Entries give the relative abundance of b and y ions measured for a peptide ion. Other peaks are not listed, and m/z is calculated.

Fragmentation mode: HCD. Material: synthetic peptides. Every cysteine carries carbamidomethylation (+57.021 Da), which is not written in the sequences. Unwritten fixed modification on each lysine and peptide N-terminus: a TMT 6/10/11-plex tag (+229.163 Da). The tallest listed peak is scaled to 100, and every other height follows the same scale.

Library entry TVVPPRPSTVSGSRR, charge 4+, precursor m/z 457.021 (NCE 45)
175.119=81 [y1+], 209.630=1 [y3++], 238.140=4 [y4++], 281.656=3 [y5++]
331.220=67 [y2+], 381.714=2 [y7++], 425.230=5 [y8++], 430.286=100 [b2+]
432.909=3 [y12+++], 440.284=8 [b6++], 473.757=19 [y9++], 475.274=3 [y4+]
529.355=60 [b3+], 532.327=5 [b8++], 562.306=12 [y5+], 582.851=4 [b9++]
600.334=3 [y11++], 648.860=6 [y12++], 661.374=2 [y6+], 698.394=2 [y13++]
762.422=2 [y7+], 849.454=2 [y8+], 946.506=6 [y9+]

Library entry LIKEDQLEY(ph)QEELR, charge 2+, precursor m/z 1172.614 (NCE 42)
175.119=87 [y1+], 288.203=76 [y2+], 343.254=100 [b1+], 417.246=33 [y3+]
456.338=42 [b2+], 546.288=12 [y4+], 649.908=12 [b7++], 674.347=23 [y5+]
714.429=29 [b8++], 813.596=22 [b3+], 835.944=6 [b9++], 917.376=16 [y6+]
942.639=15 [b4+], 1057.666=42 [b5+], 1159.503=6 [y8+], 1185.724=10 [b6+]
1298.808=6 [b7+], 1402.589=7 [y10+]

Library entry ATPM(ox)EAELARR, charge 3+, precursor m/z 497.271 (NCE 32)
166.114=1 [y2++], 175.119=62 [y1+], 258.174=47 [y4++], 301.207=16 [b1+]
322.696=7 [y5++], 331.220=4 [y2+], 358.214=79 [y6++], 402.257=100 [y3+]
422.735=10 [y7++], 515.341=16 [y4+], 544.779=4 [y9++], 595.303=1 [y10++]
644.384=10 [y5+], 646.343=10 [b4+], 658.348=6 [b10++], 715.421=8 [y6+]
775.386=8 [b5+], 844.464=3 [y7+], 846.423=2 [b6+], 975.465=3 [b7+]

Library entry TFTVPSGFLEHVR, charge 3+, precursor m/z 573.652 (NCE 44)
175.119=38 [y1+], 274.187=7 [y2+], 331.218=36 [b1+], 411.246=26 [y3+]
478.286=54 [b2+], 540.289=22 [y4+], 579.334=100 [b3+], 653.373=21 [y5+]
678.402=27 [b4+], 800.441=5 [y6+], 857.463=17 [y7+], 919.509=5 [b7+]
944.495=35 [y8+], 1041.548=24 [y9+]

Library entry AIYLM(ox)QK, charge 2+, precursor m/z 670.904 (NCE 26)
301.207=78 [b1+], 376.276=43 [y1+], 414.291=100 [b2+], 504.334=26 [y2+]
577.355=58 [b3+], 651.370=32 [y3+], 690.439=50 [b4+], 764.454=32 [y4+]
837.474=16 [b5+], 927.517=50 [y5+], 965.533=6 [b6+], 1040.601=24 [y6+]

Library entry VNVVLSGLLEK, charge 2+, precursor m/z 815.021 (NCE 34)
329.239=100 [b1+], 376.276=100 [y1+], 443.282=81 [b2+], 505.318=44 [y2+]
542.350=100 [b3+], 618.402=38 [y3+], 641.418=94 [b4+], 731.486=12 [y4+]
754.502=50 [b5+], 788.508=50 [y5+], 841.534=25 [b6+], 875.540=56 [y6+]
898.556=12 [b7+], 988.624=44 [y7+], 1011.640=12 [b8+], 1087.692=31 [y8+]
1124.724=6 [b9+], 1186.761=6 [y9+], 1253.767=12 [b10+], 1300.804=19 [y10+]

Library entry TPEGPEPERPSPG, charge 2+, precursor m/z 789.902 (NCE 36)
173.092=31 [y2+], 260.124=3 [y3+], 331.218=100 [b1+], 357.177=7 [y4+]
513.278=16 [y5+], 557.313=18 [b3+], 611.817=18 [b9++], 614.335=8 [b4+]
624.796=6 [y12++], 703.859=4 [b11++], 739.373=31 [y7+], 840.430=20 [b6+]
868.416=1 [y8+], 965.469=6 [y9+], 1022.490=23 [y10+], 1066.525=3 [b8+]
1151.533=3 [y11+], 1248.585=43 [y12+]

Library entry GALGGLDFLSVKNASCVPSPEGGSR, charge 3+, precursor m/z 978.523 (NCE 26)
376.194=50 [y4+], 786.374=50 [y8+], 813.467=50 [b7+], 1061.052=50 [y18++]
1074.598=100 [b17++]

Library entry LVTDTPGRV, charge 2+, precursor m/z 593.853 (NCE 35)
343.254=17 [b1+], 428.262=100 [y4+], 442.323=8 [b2+], 529.309=42 [y5+]
535.314=11 [b8++], 543.370=10 [b3+], 644.336=2 [y6+], 658.397=46 [b4+]
745.384=7 [y7+], 759.445=72 [b5+], 844.452=7 [y8+], 856.498=1 [b6+]
913.519=2 [b7+]

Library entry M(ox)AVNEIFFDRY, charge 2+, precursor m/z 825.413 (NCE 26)
338.182=100 [y2+], 377.206=17 [b1+], 448.243=12 [b2+], 453.209=8 [y3+]
547.311=16 [b3+], 734.876=60 [b10++], 747.346=17 [y5+], 790.397=47 [b5+]
860.430=56 [y6+], 903.481=38 [b6+], 989.473=13 [y7+], 1050.549=26 [b7+]
1103.516=34 [y8+], 1197.618=7 [b8+], 1202.584=26 [y9+], 1273.621=61 [y10+]
1312.645=55 [b9+]

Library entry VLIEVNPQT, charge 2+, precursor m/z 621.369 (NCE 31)
248.124=3 [y2+], 329.239=8 [b1+], 345.177=31 [y3+], 442.323=14 [b2+]
459.220=2 [y4+], 555.407=20 [b3+], 684.449=63 [b4+], 783.518=54 [b5+]
897.561=100 [b6+]

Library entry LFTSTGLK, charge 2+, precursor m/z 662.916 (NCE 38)
343.254=100 [b1+], 376.276=77 [y1+], 489.360=16 [y2+], 490.323=45 [b2+]
546.381=43 [y3+], 591.370=26 [b3+], 647.429=30 [y4+], 678.402=20 [b4+]
734.461=41 [y5+], 779.450=13 [b5+], 835.509=43 [y6+], 949.556=13 [b7+]
982.577=51 [y7+]